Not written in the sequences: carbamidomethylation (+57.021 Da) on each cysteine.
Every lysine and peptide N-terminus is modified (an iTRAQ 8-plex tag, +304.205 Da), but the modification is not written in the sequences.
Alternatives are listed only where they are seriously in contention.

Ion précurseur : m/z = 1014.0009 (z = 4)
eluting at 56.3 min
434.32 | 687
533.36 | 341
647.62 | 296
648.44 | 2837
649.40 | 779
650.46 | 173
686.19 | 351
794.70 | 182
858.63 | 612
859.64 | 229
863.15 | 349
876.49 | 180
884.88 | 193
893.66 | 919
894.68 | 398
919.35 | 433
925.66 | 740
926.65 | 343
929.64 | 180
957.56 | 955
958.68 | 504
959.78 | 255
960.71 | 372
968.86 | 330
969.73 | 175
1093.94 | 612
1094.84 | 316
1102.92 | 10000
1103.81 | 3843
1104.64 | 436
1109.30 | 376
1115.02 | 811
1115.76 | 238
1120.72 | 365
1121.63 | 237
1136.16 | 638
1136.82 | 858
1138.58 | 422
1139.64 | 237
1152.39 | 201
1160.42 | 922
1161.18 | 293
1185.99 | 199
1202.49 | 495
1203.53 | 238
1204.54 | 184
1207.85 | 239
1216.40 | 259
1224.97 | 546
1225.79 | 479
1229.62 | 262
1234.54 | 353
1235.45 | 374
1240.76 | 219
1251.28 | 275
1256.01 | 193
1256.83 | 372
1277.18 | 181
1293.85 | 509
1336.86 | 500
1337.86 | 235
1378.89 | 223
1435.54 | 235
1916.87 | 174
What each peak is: 919.35 -> y16++, 968.86 -> y17++ +V, 1102.92 -> y20++ +PGN, 1160.42 -> y21++ +D, 1336.86 -> y24++ +SHE, 1136.16 -> y30+++, 434.32 -> b1 +E, 533.36 -> b2 +V, 648.44 -> b3 +D, 858.63 -> b5 +PL, 957.56 -> b6 +V, 1120.72 -> b7 +Y, 1109.30 -> b17++, 1240.76 -> y11-NH3, 649.40 -> b3 isotope, 859.64 -> b5 isotope, 958.68 -> b6 isotope, 1121.63 -> b7 isotope
Top candidate: EVDPLVYNM[Oxidation]SHEDPGNVSYSEIGGLSEQIRELR
ID confidence: 0.99
Molecular formula: C167[13C]7H274N47[15N]O61S; Monoisotopic mass: 4051.9740 Da; Precursor error: +0.1 ppm; Intensity explained: 52%; Backbone bonds with an ion: 11 of 32; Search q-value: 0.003; Protein match: 26S proteasome regulatory subunit 10B (Psmc6, A6KDZ6); Neutral mass: 4051.974 Da; Order taken from the database: P4-L5, N8-M9, S10-E12, P14-N16, S18-R33

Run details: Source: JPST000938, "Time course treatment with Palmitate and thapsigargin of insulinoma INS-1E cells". organism=Rattus rattus. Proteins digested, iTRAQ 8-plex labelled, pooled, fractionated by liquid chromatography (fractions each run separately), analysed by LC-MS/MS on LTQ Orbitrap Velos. Sample details: material: INS-1E insulinoma cells; strain: INS-1E. For digestion, trypsin was used. How were the spectra acquired? On LTQ Orbitrap Velos, using CID. Expect fragment mass errors of up to 0.5 m/z.